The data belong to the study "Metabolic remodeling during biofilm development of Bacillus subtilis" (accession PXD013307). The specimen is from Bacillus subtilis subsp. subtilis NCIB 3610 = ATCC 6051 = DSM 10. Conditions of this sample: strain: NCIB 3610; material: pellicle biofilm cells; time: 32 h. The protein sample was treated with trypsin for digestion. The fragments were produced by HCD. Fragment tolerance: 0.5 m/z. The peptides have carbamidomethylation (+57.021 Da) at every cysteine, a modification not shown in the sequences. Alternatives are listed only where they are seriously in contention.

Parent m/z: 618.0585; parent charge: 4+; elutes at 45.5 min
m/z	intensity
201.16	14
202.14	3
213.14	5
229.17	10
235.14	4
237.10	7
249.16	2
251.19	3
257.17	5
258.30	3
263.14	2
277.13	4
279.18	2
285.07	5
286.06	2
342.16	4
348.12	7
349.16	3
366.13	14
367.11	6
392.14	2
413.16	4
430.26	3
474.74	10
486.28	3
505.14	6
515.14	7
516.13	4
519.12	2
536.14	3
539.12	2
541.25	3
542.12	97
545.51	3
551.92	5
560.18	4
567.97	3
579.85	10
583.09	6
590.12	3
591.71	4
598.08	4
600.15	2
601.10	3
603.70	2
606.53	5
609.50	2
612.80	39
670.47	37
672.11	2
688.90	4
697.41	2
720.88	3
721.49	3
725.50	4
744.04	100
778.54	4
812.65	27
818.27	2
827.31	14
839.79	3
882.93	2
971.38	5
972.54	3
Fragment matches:
  430.26 y4
  720.88 y12++
  778.54 y13++
  827.31 y14++
  213.14 b2
  342.16 b3
  413.16 b4
  560.18 b5
  542.12 b5-H2O
Top hit: DPEAFEQPDVFNIHREDLGIK
ID confidence: firm
Mods: none
Chemical formula: C110H165N29O36
Precursor mass error: +3.1 ppm
Backbone bonds with an ion: 8 of 20
Organism: Bacillus subtilis